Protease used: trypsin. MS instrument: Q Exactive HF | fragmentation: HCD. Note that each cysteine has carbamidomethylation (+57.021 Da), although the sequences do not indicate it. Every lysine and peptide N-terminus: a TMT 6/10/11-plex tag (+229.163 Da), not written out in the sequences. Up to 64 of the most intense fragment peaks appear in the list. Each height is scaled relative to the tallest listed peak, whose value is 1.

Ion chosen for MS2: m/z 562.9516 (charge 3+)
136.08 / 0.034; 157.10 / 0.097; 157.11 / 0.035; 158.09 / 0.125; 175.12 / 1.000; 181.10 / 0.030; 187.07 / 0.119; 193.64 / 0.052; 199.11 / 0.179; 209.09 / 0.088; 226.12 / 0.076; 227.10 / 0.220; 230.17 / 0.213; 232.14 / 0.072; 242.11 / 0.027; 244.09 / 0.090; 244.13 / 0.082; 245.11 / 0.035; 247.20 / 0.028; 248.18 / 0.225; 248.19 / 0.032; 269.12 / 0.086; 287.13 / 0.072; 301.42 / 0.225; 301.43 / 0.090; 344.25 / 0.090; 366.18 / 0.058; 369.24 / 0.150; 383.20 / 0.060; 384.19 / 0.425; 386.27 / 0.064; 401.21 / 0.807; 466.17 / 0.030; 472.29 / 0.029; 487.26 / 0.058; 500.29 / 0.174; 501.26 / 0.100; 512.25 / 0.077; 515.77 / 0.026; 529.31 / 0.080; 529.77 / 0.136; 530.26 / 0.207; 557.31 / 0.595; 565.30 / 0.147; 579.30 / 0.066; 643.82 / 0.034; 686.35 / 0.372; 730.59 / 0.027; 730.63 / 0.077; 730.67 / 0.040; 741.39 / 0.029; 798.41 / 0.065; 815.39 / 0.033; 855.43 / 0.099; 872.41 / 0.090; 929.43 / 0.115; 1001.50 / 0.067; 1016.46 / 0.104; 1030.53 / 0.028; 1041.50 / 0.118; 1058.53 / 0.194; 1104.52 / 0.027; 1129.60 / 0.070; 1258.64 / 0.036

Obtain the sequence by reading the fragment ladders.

With a charge of 3+, the precursor at m/z 562.9516 amounts to 1685.833 Da as a neutral molecule.

From the C-terminus, the y series, with water plus one proton (19.018) as its origin:
y1 175.12: +156.10 = R
y3 401.21: +226.09 = a gap that fits E + P (order open)
y4 530.26: +129.05 = E
y ion 686.35: +156.09 = a gap that fits R, or G + V (order open)
y ion 815.39: +129.04 = E
y ion 872.41: +57.02 = G
y ion 929.43: +57.02 = G
y ion 1016.46: +87.03 = S
From the last y ion to the intact peptide (MH+): 670.38 = a stretch of undetermined residues

The b series is read from the N-terminus and starts from a proton (1.007):
b1 386.27: +385.26 = R with the terminal +229.16
b ion 1001.50: +615.23 = a stretch of undetermined residues
b ion 1058.53: +57.03 = G

From b 386.27, y 1016.46 and the neutral mass: 285.12 = a stretch of undetermined residues
From b 1058.53, y 530.26 and the neutral mass: 99.06 = V

So far the sequence reads R[gap 285.12]SGGEGVE[gap 226.09]R, with masses in place of the unread parts.

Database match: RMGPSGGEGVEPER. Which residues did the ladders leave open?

MGP weighs 285.115, for the gap of 285.12.
PE weighs 226.095, for the gap of 226.09.
Calculated mass 1685.836 Da; observed 1685.833 Da.

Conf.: confident
Assignments:
m/z 157.10: GV internal
m/z 157.11: y1-H2O
m/z 158.09: y1-NH3
m/z 175.12: y1
m/z 187.07: GE internal
m/z 193.64: b1²⁺
m/z 199.11: EP-CO internal
m/z 209.09: EP-H2O internal
m/z 227.10: EP internal
m/z 230.17: whole tag
m/z 242.11: GPS internal
m/z 244.09: GGE internal
m/z 287.13: y2-NH3
m/z 383.20: y3-H2O
m/z 384.19: y3-NH3
m/z 386.27: b1
m/z 401.21: y3
m/z 500.29: b2-NH3
m/z 501.26: b8²⁺
m/z 512.25: y4-H2O
m/z 529.77: b9²⁺
m/z 530.26: y4
m/z 557.31: b3-NH3
m/z 579.30: b10²⁺
m/z 643.82: b11²⁺
m/z 686.35: y6
m/z 741.39: b5-NH3
m/z 798.41: b6-NH3
m/z 815.39: y7
m/z 855.43: b7-NH3
m/z 872.41: y8
m/z 929.43: y9
m/z 1001.50: b8
m/z 1016.46: y10
m/z 1030.53: a9
m/z 1041.50: b9-NH3
m/z 1058.53: b9